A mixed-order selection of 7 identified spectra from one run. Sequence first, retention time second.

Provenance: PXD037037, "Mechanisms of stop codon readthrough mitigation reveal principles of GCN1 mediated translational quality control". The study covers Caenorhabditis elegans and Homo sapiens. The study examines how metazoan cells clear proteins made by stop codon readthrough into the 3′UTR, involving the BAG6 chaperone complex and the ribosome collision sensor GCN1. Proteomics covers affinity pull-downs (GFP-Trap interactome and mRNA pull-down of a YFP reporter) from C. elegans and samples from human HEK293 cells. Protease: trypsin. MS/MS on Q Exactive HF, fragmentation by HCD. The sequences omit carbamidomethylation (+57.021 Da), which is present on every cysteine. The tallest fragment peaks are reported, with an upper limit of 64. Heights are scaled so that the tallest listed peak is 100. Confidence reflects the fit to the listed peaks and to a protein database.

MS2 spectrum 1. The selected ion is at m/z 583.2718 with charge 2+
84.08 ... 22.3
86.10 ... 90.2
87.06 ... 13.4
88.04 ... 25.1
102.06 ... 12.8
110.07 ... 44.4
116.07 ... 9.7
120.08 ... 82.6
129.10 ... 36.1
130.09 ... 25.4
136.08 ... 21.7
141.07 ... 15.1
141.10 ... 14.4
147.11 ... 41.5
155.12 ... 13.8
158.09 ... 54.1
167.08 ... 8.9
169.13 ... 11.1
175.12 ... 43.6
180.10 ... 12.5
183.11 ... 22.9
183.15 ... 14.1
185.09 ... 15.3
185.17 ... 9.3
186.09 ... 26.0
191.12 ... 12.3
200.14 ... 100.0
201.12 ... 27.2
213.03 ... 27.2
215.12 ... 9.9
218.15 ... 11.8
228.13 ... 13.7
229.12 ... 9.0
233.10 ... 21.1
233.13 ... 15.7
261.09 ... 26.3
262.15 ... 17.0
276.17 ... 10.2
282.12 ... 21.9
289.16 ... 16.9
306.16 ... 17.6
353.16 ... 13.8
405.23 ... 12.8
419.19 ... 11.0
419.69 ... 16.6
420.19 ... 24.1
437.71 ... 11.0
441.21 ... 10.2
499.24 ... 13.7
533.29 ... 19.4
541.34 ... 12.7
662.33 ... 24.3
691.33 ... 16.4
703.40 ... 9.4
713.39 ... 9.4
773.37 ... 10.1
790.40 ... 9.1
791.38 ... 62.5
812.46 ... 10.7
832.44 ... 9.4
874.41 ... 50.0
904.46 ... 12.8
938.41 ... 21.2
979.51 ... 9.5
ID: NLM[Oxidation]EEQVMR 0.99
Interpreted peaks: 200.14 (a2), 86.10 (imm(L/I)), 791.38 (y6), 158.09 (y1-NH3), 874.41 (y7-CH4SO), 175.12 (y1), 662.33 (y5), 938.41 (y7), 533.29 (y4), 306.16 (y2), 228.13 (b2), 87.06 (a1), 405.23 (y3), 102.06 (imm(E)), 773.37 (y6-H2O)
Likely interfering peptide: SGHAVGDIPGVR/2 at m/z 582.81, with 282.12 (b3), 353.16 (b4), 541.34 (y5), 713.39 (y7), 812.46 (y8)
Retention time: 47.9 min

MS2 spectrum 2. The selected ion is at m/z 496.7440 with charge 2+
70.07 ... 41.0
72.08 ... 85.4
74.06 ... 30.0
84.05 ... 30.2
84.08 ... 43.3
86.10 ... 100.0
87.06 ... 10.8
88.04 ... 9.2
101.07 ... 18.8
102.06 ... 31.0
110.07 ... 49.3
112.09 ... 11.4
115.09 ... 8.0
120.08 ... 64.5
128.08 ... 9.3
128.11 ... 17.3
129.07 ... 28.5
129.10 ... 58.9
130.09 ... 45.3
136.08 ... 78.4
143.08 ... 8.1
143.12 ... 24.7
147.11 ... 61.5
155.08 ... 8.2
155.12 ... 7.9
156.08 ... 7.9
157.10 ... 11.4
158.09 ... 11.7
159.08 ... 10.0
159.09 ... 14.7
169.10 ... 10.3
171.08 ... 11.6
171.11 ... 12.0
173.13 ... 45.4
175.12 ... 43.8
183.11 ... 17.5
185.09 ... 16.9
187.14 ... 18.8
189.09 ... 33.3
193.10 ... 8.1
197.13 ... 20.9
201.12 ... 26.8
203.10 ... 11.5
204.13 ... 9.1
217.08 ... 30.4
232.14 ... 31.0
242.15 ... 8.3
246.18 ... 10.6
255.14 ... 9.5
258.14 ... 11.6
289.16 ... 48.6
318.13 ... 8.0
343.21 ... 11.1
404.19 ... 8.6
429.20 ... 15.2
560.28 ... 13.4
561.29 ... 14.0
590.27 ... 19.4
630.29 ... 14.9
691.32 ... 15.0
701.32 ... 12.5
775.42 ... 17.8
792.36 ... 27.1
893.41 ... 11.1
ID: VTTTWDNR 0.99
Interpreted peaks: 72.08 (imm(V)), 289.16 (y2), 173.13 (a2), 175.12 (y1), 74.06 (imm(T)), 792.36 (y6), 201.12 (b2), 590.27 (y4), 183.11 (b2-H2O), 691.32 (y5), 159.09 (imm(W)), 158.09 (y1-NH3), 112.09 (imm(R-NH3)), 893.41 (y7), 87.06 (imm(N)), 88.04 (imm(D))
Retention time: 36.0 min

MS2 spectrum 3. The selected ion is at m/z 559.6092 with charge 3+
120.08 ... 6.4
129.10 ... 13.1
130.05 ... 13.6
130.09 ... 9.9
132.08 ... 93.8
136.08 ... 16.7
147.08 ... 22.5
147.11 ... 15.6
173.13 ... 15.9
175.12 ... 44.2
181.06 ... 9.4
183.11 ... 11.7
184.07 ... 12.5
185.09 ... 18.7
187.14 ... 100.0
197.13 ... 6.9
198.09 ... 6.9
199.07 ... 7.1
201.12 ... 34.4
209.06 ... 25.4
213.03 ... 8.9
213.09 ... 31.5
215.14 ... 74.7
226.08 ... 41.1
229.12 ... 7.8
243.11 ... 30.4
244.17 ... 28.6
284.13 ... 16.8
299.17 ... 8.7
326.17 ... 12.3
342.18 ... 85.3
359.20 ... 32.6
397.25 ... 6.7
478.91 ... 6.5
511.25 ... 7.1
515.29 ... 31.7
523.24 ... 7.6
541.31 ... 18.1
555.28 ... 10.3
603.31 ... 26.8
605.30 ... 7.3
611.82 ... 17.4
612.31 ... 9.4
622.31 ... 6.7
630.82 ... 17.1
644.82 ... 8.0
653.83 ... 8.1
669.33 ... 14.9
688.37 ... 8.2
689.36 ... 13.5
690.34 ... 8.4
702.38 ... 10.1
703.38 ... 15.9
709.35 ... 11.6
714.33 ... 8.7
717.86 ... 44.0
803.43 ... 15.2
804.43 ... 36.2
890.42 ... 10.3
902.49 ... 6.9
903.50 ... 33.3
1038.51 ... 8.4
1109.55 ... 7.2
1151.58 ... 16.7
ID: NQPDLANIREQNHQ 0.99
Interpreted peaks: 717.86 (y12++), 226.08 (b2-NH3), 243.11 (b2), 603.31 (y10-NH3++), 147.08 (y1), 611.82 (y10++), 284.13 (y2), 1151.58 (b10), 669.33 (y11++), 130.05 (y1-NH3), 326.17 (PDL internal), 709.35 (y12-NH3++), 555.28 (y9++), 299.17 (LAN internal), 1038.51 (y8), 1109.55 (y9), 511.25 (y8-NH3++), 478.91 (y12+++)
Retention time: 47.3 min

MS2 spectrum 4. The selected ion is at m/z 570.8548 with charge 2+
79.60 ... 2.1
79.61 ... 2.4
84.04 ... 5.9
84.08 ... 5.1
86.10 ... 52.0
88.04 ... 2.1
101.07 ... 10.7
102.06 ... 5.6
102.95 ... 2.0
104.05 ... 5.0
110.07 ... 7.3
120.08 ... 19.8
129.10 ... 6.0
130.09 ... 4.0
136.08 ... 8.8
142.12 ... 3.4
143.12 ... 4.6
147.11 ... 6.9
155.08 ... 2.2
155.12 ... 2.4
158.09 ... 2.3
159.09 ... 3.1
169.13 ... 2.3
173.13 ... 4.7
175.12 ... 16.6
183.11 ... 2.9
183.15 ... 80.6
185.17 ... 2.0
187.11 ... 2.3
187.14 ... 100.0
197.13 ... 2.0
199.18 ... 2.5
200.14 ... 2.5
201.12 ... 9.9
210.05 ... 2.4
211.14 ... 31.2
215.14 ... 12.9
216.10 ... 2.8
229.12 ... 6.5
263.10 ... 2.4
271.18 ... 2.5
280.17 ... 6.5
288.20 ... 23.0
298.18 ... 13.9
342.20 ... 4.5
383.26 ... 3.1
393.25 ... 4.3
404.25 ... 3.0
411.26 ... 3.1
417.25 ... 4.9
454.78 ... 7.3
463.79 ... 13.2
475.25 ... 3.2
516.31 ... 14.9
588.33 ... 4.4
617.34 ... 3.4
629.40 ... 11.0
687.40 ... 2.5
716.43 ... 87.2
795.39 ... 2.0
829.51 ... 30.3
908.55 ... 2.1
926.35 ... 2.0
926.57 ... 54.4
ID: TIPLSIVELR 0.99
Interpreted peaks: 187.14 (a2), 716.43 (y6), 183.15 (IP-CO internal), 926.57 (y8), 86.10 (imm(L/I)), 211.14 (IP internal), 829.51 (y7), 288.20 (y2), 175.12 (y1), 516.31 (y4), 298.18 (PLS internal), 463.79 (y8++), 215.14 (b2), 629.40 (y5), 201.12 (LS internal), 454.78 (y8-H2O++), 229.12 (VE internal), 280.17 (PLS-H2O internal), 84.04 (imm(E-H2O)), 102.06 (imm(E)), 417.25 (y3), 173.13 (LS-CO internal), 342.20 (IVE internal), 411.26 (IPLS internal), 183.11 (LS-H2O internal), 271.18 (y2-NH3), 158.09 (y1-NH3), 908.55 (y8-H2O), 197.13 (b2-H2O)
Retention time: 140.0 min

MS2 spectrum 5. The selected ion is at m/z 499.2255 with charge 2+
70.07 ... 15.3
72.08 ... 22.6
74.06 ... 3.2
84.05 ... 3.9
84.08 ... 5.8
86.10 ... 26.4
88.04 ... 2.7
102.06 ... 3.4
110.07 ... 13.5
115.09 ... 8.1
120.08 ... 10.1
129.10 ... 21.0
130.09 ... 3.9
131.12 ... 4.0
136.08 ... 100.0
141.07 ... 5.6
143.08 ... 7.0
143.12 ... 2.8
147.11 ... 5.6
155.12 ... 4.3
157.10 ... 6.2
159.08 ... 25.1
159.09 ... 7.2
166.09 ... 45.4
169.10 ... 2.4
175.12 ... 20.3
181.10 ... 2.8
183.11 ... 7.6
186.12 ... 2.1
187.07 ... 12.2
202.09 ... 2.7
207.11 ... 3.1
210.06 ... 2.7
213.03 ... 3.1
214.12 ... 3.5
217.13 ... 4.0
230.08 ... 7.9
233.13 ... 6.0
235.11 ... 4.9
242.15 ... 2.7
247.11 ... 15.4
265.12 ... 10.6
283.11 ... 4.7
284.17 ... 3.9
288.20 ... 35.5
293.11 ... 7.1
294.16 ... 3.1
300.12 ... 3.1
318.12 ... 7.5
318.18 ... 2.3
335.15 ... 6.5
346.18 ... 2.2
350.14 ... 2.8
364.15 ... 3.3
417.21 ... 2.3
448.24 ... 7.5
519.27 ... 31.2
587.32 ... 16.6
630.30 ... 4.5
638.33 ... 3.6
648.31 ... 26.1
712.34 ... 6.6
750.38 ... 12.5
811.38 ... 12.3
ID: DAYEALCR 0.99
Interpreted peaks: 136.08 (imm(Y)), 519.27 (y4), 86.10 (imm(L/I)), 648.31 (y5), 159.08 (a2), 175.12 (y1), 811.38 (y6), 187.07 (b2), 265.12 (YE-CO internal), 318.12 (y2-NH3), 448.24 (y3), 293.11 (YE internal), 335.15 (y2), 630.30 (y5-H2O), 84.05 (imm(E-H2O)), 102.06 (imm(E)), 364.15 (AYE internal), 350.14 (b3), 88.04 (a1)
Retention time: 51.2 min

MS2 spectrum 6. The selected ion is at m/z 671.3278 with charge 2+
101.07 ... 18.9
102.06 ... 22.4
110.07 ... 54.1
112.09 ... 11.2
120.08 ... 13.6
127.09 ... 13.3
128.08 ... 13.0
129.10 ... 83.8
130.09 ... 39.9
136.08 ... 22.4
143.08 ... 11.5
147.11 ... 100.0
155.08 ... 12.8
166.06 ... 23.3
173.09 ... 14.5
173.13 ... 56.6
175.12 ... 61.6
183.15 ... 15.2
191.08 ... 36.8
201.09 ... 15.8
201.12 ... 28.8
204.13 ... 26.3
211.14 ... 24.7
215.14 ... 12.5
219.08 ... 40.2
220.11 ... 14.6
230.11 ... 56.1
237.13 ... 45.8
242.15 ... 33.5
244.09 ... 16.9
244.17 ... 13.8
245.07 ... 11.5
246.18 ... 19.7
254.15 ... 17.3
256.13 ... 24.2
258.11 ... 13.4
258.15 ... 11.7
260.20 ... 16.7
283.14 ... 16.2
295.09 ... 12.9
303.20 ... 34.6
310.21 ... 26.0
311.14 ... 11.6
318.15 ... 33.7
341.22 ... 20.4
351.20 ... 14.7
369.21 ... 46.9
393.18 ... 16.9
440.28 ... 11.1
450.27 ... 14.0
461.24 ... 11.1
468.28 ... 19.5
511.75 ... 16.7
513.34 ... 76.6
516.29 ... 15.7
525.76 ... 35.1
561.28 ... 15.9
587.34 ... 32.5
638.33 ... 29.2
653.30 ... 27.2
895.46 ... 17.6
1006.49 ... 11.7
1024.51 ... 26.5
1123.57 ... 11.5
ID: M[Oxidation]AVEGNHPETLK 0.99
Interpreted peaks: 147.11 (y1), 129.10 (y1-H2O), 110.07 (imm(H)), 219.08 (b2), 130.09 (y1-NH3), 191.08 (a2), 318.15 (b3), 587.34 (y5), 1024.51 (y9), 102.06 (imm(E)), 895.46 (y8), 254.15 (b3-CH4SO), 260.20 (y2), 155.08 (b2-CH4SO), 1006.49 (y9-H2O), 1123.57 (y10)
Retention time: 24.4 min

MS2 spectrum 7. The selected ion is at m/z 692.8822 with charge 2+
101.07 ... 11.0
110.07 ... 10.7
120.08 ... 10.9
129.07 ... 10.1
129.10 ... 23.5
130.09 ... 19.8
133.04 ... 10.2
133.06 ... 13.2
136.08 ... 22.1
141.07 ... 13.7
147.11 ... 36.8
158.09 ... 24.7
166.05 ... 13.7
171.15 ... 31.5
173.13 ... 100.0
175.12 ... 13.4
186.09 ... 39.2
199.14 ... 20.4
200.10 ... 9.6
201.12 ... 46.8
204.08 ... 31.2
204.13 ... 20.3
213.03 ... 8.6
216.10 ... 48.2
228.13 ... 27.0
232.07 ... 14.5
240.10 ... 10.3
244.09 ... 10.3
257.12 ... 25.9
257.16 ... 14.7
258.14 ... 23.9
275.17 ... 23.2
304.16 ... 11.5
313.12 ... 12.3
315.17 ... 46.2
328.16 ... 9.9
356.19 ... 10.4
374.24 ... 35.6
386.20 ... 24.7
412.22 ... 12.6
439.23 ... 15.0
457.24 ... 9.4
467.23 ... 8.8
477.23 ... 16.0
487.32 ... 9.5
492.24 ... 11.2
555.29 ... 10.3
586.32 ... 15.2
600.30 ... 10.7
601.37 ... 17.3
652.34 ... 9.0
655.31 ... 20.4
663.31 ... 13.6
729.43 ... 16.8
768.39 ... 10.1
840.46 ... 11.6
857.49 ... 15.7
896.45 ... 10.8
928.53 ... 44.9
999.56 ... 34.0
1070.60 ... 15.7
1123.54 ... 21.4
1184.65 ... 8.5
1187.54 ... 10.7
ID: SLNAAAQQNIVQK 0.99
Interpreted peaks: 173.13 (a2), 201.12 (b2), 315.17 (b3), 928.53 (y8), 186.09 (NA internal), 147.11 (y1), 374.24 (y3), 999.56 (y9), 228.13 (LN internal), 257.12 (QQ internal), 158.09 (NA-CO internal), 386.20 (b4), 258.14 (y2-NH3), 129.10 (y1-H2O), 275.17 (y2), 130.09 (y1-NH3), 601.37 (y5), 729.43 (y6), 1070.60 (y10), 857.49 (y7), 439.23 (b5-H2O), 257.16 (y2-H2O), 840.46 (y7-NH3), 101.07 (imm(Q)), 356.19 (QNI internal), 328.16 (AQQ internal), 200.10 (AQ internal), 487.32 (y4), 457.24 (b5), 1184.65 (y11)
Likely interfering peptide: VVGSM[Oxidation]QLYSTER/2 at m/z 693.34, with 175.12 (y1), 199.14 (b2), 492.24 (y4), 655.31 (y5), 768.39 (y6), 896.45 (y7), 1187.54 (y10)
Retention time: 52.7 min